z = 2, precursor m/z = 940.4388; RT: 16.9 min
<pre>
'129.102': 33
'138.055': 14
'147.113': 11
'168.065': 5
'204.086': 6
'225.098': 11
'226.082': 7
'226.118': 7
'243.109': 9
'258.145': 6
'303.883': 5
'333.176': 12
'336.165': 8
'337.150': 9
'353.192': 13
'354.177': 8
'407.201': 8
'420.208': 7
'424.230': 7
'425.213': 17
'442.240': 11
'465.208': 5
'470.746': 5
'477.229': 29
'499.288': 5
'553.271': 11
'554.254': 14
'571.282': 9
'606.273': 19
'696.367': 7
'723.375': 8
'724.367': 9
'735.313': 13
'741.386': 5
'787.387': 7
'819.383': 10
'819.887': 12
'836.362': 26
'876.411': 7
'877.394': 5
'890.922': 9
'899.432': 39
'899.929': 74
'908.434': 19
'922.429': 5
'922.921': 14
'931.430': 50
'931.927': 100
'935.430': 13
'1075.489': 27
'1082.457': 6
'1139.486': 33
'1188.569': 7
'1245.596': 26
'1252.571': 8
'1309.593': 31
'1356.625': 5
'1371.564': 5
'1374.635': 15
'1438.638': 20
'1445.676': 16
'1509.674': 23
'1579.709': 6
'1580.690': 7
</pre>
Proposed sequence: QNKAEGLGM(+15.99)VTEEGSGEK [0.99]
Calculated mass: 1878.8629 Da | Matched intensity: 74% | Bonds covered: 16 of 17 | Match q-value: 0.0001 | Neutral mass: 1878.863 Da
Marked peaks: 147.11: y1, 333.18: y3, 420.21: y4, 477.23: y5, 606.27: y6, 735.31: y7, 836.36: y8, 935.43: y9, 1082.46: y10, 1139.49: y11, 1252.57: y12, 1309.59: y13, 1438.64: y14, 1509.67: y15, 819.38: y16^2+, 876.41: y17^2+, 243.11: b2, 442.24: b4, 571.28: b5, 741.39: b7, 129.10: y1-H2O, 258.15: y2-H2O, 1075.49: y11-CH4SO, 1188.57: y12-CH4SO, 1245.60: y13-CH4SO, 1374.64: y14-CH4SO, 1445.68: y15-CH4SO, 787.39: y16-CH4SO^2+, 225.10: b2-H2O, 226.08: b2-NH3, 353.19: b3-H2O, 354.18: b3-NH3, 424.23: b4-H2O, 425.21: b4-NH3, 553.27: b5-H2O, 554.25: b5-NH3, 723.38: b7-H2O, 724.37: b7-NH3, 908.43: prec-CH4SO^2+, 931.43: prec-H2O^2+, 931.93: prec-NH3^2+, 819.89: y16^2+ M+1

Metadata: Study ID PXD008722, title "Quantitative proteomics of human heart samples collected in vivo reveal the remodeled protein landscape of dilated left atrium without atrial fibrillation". Taxon: Homo sapiens. Sample conditions: material: right atrium biopsy; clinical group: mitral valve regurgitation; fraction: 10. The digesting enzyme was trypsin. MS/MS on Q Exactive, fragmentation by HCD.